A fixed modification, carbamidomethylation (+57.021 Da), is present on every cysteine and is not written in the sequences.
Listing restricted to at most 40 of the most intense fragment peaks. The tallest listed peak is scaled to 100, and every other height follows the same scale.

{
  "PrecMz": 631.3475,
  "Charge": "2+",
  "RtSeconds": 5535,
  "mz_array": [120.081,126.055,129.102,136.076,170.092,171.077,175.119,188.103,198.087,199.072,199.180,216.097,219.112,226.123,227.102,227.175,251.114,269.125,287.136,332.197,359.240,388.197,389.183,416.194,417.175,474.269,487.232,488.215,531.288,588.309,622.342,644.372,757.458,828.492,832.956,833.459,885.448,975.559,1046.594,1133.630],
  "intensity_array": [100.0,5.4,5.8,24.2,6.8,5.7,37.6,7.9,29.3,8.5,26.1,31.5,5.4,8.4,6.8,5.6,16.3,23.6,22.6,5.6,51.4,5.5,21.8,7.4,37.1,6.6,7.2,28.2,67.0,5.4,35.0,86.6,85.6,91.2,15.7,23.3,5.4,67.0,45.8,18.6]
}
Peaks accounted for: 175.119 [y1] | 359.240 [y3] | 474.269 [y4] | 531.288 [y5] | 644.372 [y6] | 757.458 [y7] | 828.492 [y8] | 975.559 [y9] | 1046.594 [y10] | 1133.630 [y11] | 216.097 [b2] | 287.136 [b3] | 198.087 [b2-H2O] | 199.072 [b2-NH3] | 269.125 [b3-H2O] | 416.194 [b4-H2O] | 417.175 [b4-NH3] | 487.232 [b5-H2O] | 488.215 [b5-NH3] | 885.448 [b9-H2O] | 188.103 [a2] | 622.342 [precursor-H2O++] | 199.180 [internal-LL-CO] | 219.112 [internal-AF] | 227.175 [internal-LL] | 332.197 [internal-FAL] | 120.081 [immonium F]
Likeliest peptide: QSAFALLGDLAR
ID confidence: very high, 99%
PTMs: none
Formula: C56H92N16O17
Theoretical neutral mass: 1260.6826 Da
Precursor error: -1.7 ppm
Intensity explained: 86%
Cleavages seen: 10 of 11
Organism: Solanum lycopersicum
Residues whose order the peaks leave open: L10-A11

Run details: Sample from Solanum lycopersicum. The sample: strain: Micro-Tom; material: stamens from 10 mm floral buds. Peptides were generated by digestion with trypsin. What were the spectra measured on? Q Exactive.